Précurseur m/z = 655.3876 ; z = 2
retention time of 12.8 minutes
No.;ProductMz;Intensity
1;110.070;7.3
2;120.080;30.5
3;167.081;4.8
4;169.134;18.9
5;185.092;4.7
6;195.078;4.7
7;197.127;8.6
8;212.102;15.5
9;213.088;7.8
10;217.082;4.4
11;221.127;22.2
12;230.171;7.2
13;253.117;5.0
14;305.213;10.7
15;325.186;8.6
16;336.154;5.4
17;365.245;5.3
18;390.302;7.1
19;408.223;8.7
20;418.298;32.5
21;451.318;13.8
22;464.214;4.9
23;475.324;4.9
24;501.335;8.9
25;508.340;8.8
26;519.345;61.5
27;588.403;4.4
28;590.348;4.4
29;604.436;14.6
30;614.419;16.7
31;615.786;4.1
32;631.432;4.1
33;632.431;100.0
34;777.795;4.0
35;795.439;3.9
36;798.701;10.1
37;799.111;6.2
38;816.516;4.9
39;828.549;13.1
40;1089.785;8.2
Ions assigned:
120.080,imm(F)
169.134,PV-CO internal
197.127,PV internal
253.117,y2
305.213,cleaved tag
325.186,PVQ internal
336.154,y3-H2O
390.302,a1
418.298,b1
464.214,y4-H2O
501.335,b2-H2O
519.345,b2
604.436,a3
614.419,b3-H2O
632.431,b3
828.549,b5
Putative peptide: [+304.2071]-ITIPVQTFS
Posterior probability: 98%
Mods: a TMTpro tag on the N-terminus
Error: -0.6 ppm
Share of listed intensity explained: 67%
Backbone bonds with an ion: 5 of 8
Source protein: Glial fibrillary acidic protein (GFAP, P14136)
Organism: Homo sapiens
Order taken from the database: P4-V5, Q6-T7, F8-S9

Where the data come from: The sample was prepared from Homo sapiens. Proteins were proteolysed with trypsin. Fragmentation: HCD; instrument: Orbitrap Astral.